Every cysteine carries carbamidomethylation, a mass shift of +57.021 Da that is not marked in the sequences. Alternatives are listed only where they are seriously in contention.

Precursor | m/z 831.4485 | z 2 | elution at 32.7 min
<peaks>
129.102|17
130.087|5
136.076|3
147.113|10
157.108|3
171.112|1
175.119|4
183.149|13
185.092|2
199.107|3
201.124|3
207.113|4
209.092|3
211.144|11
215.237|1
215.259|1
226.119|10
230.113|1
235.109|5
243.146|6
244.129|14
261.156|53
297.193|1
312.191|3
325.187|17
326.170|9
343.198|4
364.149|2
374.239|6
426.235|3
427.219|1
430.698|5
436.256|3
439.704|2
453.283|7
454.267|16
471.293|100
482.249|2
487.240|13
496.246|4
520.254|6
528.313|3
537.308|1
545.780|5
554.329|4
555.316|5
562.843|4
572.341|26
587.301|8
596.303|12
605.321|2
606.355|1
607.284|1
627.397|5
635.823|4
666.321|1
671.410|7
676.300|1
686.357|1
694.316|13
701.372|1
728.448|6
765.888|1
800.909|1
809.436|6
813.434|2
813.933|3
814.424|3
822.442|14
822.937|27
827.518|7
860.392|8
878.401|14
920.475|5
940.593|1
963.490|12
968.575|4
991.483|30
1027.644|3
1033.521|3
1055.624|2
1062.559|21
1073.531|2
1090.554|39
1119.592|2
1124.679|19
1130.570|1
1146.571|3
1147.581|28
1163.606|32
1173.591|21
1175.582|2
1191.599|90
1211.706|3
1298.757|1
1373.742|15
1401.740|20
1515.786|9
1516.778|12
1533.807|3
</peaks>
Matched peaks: y1 147.11; y2 261.16; y3 374.24; y4 471.29; y5 572.34; y6 671.41; y9 968.58; y10(2+) 528.31; b4 520.25; b5 607.28; b6 694.32; b8 878.40; b8(2+) 439.70; b9 991.48; b9(2+) 496.25; b10 1090.55; b10(2+) 545.78; b11 1191.60; b11(2+) 596.30; b13 1401.74; b13(2+) 701.37; b14 1515.79; y1-18 129.10; y1-17 130.09; y2-18 243.15; y2-17 244.13; y4-18 453.28; y4-17 454.27; y5-18 554.33; y5-17 555.32; b6-18 676.30; b8-18 860.39; b8-18(2+) 430.70; b9-18(2+) 487.24; b10-17 1073.53; b11-18 1173.59; b11-18(2+) 587.30; b12-18(2+) 635.82; a6 666.32; a9 963.49; a10 1062.56; a11 1163.61; a13 1373.74; prec-18(2+) 822.44; prec-17(2+) 822.94; internal TP-28 171.11; internal PL-28 183.15; internal SP 185.09; internal TP 199.11; internal SI 201.12; internal YA-28 207.11; internal PL 211.14; internal YA 235.11; internal TPL 312.19; internal PLN 325.19; internal YAE 364.15; internal TPLN 426.24; imm(Y) 136.08; b14+i 1516.78
Peptide call: RYAESSPSIVTPLNK
Posterior probability: 99%
Modified residues: none
Molecular formula: C73H120N20O24
Bond coverage: 10 of 14
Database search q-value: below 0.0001
Protein match: Fumarate hydratase class II (fumC, Q0RCP9)
Organism: Frankia alni
Residues the ladder does not order: R1-E4, P7-S8

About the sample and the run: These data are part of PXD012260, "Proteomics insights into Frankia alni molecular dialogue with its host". The sample was obtained from Frankia alni ACN14a. Conditions of this sample: strain: ACN14a. The digest was prepared with trypsin. Mass spectrometer: Q Exactive.